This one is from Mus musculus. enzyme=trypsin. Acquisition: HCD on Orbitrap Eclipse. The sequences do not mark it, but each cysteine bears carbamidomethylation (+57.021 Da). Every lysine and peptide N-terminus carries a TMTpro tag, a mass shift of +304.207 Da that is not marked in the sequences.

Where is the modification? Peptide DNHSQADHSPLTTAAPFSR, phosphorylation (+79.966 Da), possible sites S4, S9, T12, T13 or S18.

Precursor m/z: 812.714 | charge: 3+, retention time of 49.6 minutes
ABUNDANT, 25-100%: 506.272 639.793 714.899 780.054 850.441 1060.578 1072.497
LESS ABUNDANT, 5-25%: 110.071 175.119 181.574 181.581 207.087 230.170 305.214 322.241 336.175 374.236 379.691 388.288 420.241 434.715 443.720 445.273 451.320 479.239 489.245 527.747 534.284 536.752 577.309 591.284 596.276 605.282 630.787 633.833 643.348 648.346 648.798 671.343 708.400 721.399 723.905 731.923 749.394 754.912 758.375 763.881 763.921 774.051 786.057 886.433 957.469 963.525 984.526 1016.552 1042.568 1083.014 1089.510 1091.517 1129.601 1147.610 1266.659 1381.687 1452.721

The modification sits at S9, so the peptide is DNHSQADHS[+79.9663]PLTTAAPFSR. The assignment to S9 agrees with y8 at 850.441, y9 at 963.525 and y10 at 1060.578, while the assignment to T12 does not. A fit to y7 at 749.394, y8 at 850.441 and y10 at 1060.578 is obtained with S9 and not with T13. On the basis of b5²⁺ at 443.720, b7²⁺ at 536.752 and b7 at 1072.497, the site that fits is S9, not S4.

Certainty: 0.99
Fragment assignments: 110.071 immonium H, 175.119 y1, 305.214 whole tag, 336.175 b3²⁺, 379.691 b4²⁺, 420.241 b1, 434.715 b5-H2O²⁺, 443.720 b5²⁺, 479.239 b6²⁺, 489.245 y4-NH3, 506.272 y4, 527.747 b7-H2O²⁺, 534.284 b2, 536.752 b7²⁺, 577.309 y5, 596.276 b8-H2O²⁺, 605.282 b8²⁺, 633.833 y12-H3PO4²⁺, 639.793 b9-H3PO4²⁺, 643.348 a3, 648.346 y6, 671.343 b3, 749.394 y7, 758.375 b4, 780.054 precursor-H3PO4³⁺, 850.441 y8, 886.433 b5, 957.469 b6, 963.525 y9, 1042.568 y10-H2O, 1060.578 y10, 1072.497 b7, 1129.601 y11-H3PO4, 1266.659 y12-H3PO4, 1381.687 y13-H3PO4, 1452.721 y14-H3PO4